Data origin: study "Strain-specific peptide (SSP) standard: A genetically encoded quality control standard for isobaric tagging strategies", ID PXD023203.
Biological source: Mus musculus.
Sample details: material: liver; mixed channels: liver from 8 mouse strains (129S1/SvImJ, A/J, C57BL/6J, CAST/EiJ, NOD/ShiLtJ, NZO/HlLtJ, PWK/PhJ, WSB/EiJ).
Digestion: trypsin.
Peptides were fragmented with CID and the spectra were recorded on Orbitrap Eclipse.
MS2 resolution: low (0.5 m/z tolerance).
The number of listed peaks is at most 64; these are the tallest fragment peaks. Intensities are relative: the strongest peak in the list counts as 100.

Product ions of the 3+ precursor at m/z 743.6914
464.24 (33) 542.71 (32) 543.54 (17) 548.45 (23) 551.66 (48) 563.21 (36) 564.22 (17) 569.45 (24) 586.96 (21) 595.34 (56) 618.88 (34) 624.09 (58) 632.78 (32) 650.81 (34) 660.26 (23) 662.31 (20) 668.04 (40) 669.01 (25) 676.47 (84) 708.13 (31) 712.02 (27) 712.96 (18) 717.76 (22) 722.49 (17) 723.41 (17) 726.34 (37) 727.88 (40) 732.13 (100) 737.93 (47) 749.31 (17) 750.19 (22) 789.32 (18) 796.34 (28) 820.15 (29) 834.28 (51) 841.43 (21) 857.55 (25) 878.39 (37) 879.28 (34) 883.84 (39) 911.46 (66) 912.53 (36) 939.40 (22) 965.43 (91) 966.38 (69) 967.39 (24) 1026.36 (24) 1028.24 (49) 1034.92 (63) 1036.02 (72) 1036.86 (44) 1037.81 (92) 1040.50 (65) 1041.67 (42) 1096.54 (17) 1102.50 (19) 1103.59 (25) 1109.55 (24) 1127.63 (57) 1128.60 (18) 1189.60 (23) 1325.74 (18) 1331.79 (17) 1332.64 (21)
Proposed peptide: [+304.2071]-YTVQDESHSEWVSCVR (0.99)
Modifications: a TMTpro tag on the N-terminus
Chemical formula: C90[13C]7H146N24[15N]2O32S
Precursor error: +1.4 ppm
Matched intensity: 49%
Bond coverage: 11 of 15
From protein: Small ribosomal subunit protein RACK1 (Rack1, P68040)
Taxon: Mus musculus
Annotated peaks: 464.24 (y4), 551.66 (y9++), 563.21 (y5), 564.22 (y5 isotope), 569.45 (b2), 595.34 (y10++), 632.78 (b8++), 660.26 (y11++), 676.47 (b9++), 717.76 (y12++), 737.93 (prec-H2O+++), 749.31 (y6), 796.34 (b4), 834.28 (b11++), 878.39 (y7), 883.84 (b12++), 911.46 (b5), 912.53 (b5 isotope), 965.43 (y8), 966.38 (y8 isotope), 1028.24 (b15++), 1040.50 (b6), 1041.67 (b6 isotope), 1102.50 (y9), 1109.55 (b7-H2O), 1127.63 (b7), 1128.60 (b7 isotope), 1189.60 (y10)